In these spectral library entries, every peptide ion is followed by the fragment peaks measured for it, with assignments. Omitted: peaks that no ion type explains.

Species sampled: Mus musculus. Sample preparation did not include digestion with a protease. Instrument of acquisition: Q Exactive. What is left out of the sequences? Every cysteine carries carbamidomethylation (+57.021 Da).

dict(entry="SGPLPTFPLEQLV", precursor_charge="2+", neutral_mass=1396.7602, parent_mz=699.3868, ions=[(102.055, 13, "E immonium"), (118.086, 23, "y1"), (120.080, 28, "F immonium"), (231.169, 45, "y2"), (242.113, 100, "b3"), (327.202, 73, "a4"), (328.164, 14, "int PTF-18"), (337.185, 10, "b4-18"), (340.185, 36, "int PLE"), (341.218, 13, "y3-18"), (346.174, 11, "int PTF"), (355.196, 34, "b4"), (371.192, 9, "int LEQ"), (468.243, 69, "int PLEQ"), (487.254, 10, "int FPLE"), (556.311, 17, "int PLPTF"), (581.328, 32, "int PLEQL"), (682.354, 46, "b7-18"), (685.351, 32, "int PTFPLE"), (845.479, 7, "y7"), (892.488, 7, "b9-18"), (910.500, 16, "b9"), (1021.538, 12, "b10-18"), (1039.544, 26, "b10"), (1043.571, 13, "y9"), (1149.593, 14, "b11-18"), (1167.599, 46, "b11")])
Confidence in the match: very strong, 99%

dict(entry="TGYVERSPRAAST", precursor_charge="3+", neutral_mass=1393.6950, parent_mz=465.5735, ions=[(102.055, 9, "y1-18"), (120.066, 10, "y1"), (136.075, 37, "Y immonium"), (159.076, 13, "b2"), (189.087, 7, "y2-18"), (845.466, 7, "y8"), (974.502, 10, "y9"), (1073.569, 37, "y10"), (1117.575, 6, "b10"), (1236.627, 60, "y11"), (1257.629, 9, "b12-18"), (1275.644, 16, "b12"), (1293.653, 100, "y12")])
Confidence in the match: very strong, 99%